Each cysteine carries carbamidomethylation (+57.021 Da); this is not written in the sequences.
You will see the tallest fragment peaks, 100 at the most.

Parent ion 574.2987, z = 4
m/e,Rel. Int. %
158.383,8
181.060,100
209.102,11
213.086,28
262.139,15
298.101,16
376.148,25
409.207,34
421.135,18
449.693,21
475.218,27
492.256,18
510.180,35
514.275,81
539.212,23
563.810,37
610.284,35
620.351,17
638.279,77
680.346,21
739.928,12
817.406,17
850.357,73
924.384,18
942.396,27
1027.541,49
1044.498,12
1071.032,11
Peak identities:
680.346,y5
817.406,y6
409.207,y6^2+
1027.541,y8
514.275,y8^2+
563.810,y9^2+
620.351,y10^2+
209.102,b2
942.396,b9
924.384,b9-H2O
Best hit: AHLDMTESGLLVPIHWATFR
Assignment confidence: 90%
Molecular formula: C105H160N28O28S
Precursor mass error: -0.9 ppm
Bonds covered: 7 of 19
From protein: Zn-dependent hydrolase of the beta-lactamase fold-like protein (MSMEI_5488, I7FSV3)
Position in protein: 306-325
Residues the ladder does not order: A1-H2, L3-G9, P13-I14, W16-R20

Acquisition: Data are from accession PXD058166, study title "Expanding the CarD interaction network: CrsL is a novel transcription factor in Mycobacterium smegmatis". Sample organism: Mycolicibacterium smegmatis. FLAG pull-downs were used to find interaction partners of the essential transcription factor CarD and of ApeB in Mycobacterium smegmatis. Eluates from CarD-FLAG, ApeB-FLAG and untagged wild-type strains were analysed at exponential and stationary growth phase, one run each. Experimental condition: material: cells; genotype: CarD-FLAG; treatment: anhydrotetracycline induction; dose: 1 ng/mL anhydrotetracycline; time: stationary phase (24 h); medium: Middlebrook 7H9 with 0.2% glycerol and 0.05% Tween 80; extract: anti-FLAG immunoprecipitation eluate. Proteolysis was carried out with trypsin. These are HCD spectra acquired on Orbitrap Fusion Lumos.